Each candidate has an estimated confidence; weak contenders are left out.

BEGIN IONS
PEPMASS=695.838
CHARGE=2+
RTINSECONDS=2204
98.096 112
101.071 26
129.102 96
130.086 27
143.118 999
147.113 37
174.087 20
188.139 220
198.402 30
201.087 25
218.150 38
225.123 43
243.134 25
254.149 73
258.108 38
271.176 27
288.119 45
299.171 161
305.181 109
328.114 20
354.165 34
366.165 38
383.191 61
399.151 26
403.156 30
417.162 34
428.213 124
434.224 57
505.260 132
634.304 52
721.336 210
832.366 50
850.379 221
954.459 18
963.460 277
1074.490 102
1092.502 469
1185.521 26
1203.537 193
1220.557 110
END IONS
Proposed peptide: [+57.0215]-IQELESEAESAK
ID confidence: fair
Measured neutral mass: 1389.661 Da
Fragment annotation:
- y1, 147.11
- y2, 218.15
- y3, 305.18
- y4, 434.22
- y5, 505.26
- y6, 634.30
- y7, 721.34
- y8, 850.38
- y9, 963.46
- y10, 1092.50
- y11, 1220.56
- b2, 299.17
- b3, 428.21
- y1-H2O, 129.10
- y1-NH3, 130.09
- y8-H2O, 832.37
- y10-H2O, 1074.49
- y11-NH3, 1203.54
- a1, 143.12
- a2, 271.18
- int(EA), 201.09
- int(EL-H2O), 225.12
- int(EL), 243.13
- int(QE), 258.11
- int(SEA), 288.12
- int(ESEA), 417.16
- imm(Q), 101.07

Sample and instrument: This one is from Schistosoma mansoni. Reanalysis of shotgun proteomics data from dissected esophageal fragments of adult Schistosoma mansoni worms, aimed at characterising esophageal gland proteins (such as MEG proteins) as potential vaccine antigens. The original design compared esophageal fragments with the posterior male body as a reference proteome. Dissected worm fragments were sonicated, denatured with RapiGest, reduced, alkylated and trypsin-digested; 700 ng of peptides per run were separated over a 90 min gradient on a Q Exactive HF in positive mode with Top16 DDA. Sample details: material: esophageal fragment of adult worm; time: adult, 45 days after mouse infection. The proteins had been digested by trypsin. Analysis was carried out on Q Exactive HF.